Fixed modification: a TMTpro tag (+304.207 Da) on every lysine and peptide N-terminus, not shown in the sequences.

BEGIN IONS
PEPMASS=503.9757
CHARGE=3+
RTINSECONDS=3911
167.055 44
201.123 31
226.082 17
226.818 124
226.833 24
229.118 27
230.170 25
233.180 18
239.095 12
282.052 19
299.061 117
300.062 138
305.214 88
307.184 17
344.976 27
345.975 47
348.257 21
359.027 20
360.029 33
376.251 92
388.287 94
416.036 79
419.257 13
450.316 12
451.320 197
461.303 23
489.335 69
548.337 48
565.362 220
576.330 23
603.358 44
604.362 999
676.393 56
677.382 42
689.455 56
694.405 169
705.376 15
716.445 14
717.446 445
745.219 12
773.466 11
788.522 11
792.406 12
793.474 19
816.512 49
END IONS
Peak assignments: 451.320 y(1), 565.362 y(2), 694.405 y(3), 793.474 y(4), 376.251 b(1), 489.335 b(2), 604.362 b(3), 717.446 b(4), 816.512 b(5), 548.337 y(2)-NH3, 676.393 y(3)-H2O, 677.382 y(3)-NH3, 348.257 a(1), 689.455 a(4), 788.522 a(5), 201.123 int ID-CO, 229.118 int ID, 305.214 tag ion
Suggested sequence: AIDIVENK [almost certain]
Mods: only the fixed ones | Error: -0.4 ppm | Explained intensity: 72% | Protein match: Branched-chain amino acid transport system substrate-binding protein (livJ, Q6MGQ1) | Organism: Bdellovibrio bacteriovorus | Precursor neutral mass: 1508.905 Da

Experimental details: The sample analysed here came from Bdellovibrio bacteriovorus HD100. Experimental condition: strain: HD100 and K-12 MG1655; material: cell pellet; genotype: wild type; medium: Ca/HEPES buffer. The peptides come from proteins digested with trypsin. Analysis was carried out on Orbitrap Fusion Lumos.